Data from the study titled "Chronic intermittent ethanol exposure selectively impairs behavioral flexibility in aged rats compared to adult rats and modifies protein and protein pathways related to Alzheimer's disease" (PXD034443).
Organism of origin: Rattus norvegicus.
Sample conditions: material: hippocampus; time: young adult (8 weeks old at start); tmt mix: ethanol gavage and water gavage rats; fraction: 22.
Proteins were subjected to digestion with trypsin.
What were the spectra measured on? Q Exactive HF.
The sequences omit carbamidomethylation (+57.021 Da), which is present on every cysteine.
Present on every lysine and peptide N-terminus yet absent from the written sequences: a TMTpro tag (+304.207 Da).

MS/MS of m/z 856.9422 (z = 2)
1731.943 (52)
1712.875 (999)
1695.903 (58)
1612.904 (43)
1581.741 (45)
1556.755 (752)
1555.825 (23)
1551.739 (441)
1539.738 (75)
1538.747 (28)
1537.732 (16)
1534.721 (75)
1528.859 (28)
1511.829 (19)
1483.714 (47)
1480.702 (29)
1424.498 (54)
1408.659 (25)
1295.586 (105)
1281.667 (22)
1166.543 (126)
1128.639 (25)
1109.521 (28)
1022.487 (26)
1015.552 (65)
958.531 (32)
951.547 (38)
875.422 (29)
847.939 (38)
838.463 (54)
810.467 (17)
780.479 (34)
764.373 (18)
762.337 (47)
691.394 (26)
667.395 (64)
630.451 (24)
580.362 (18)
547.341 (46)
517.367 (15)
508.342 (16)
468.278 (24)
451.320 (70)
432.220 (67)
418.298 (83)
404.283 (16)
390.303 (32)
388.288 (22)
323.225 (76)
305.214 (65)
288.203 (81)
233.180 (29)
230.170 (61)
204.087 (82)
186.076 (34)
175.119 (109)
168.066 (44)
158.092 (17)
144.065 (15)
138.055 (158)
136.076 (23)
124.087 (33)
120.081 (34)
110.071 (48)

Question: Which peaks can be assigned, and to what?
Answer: 175.12 = y1; 432.22 = y4; 762.34 = y8; 875.42 = y9; 1022.49 = y10; 1109.52 = y11; 1166.54 = y12; 1295.59 = y13; 418.30 = b1; 547.34 = b2; 691.39 = b4; 838.46 = b5; 951.55 = b6; 1281.67 = b10; 158.09 = y1-NH3; 390.30 = a1; 810.47 = a5; 847.94 = p-H2O++; 1712.88 = p; 120.08 = F immonium; 305.21 = tag ion

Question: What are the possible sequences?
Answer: LEGSFLGGSEAGER
Chance of being right: 99%

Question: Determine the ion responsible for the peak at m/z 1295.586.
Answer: The ion y13 accounts for m/z 1295.586: the last 13 residues (EGSFLGGSEAGER), charge 1+.

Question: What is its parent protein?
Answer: Neurosecretory protein VGF (Vgf, P20156), residues 285 to 298.

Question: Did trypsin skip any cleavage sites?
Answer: Zero missed sites.

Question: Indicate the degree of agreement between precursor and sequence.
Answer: With a calculated m/z of 856.9424, the error comes to -0.2 ppm.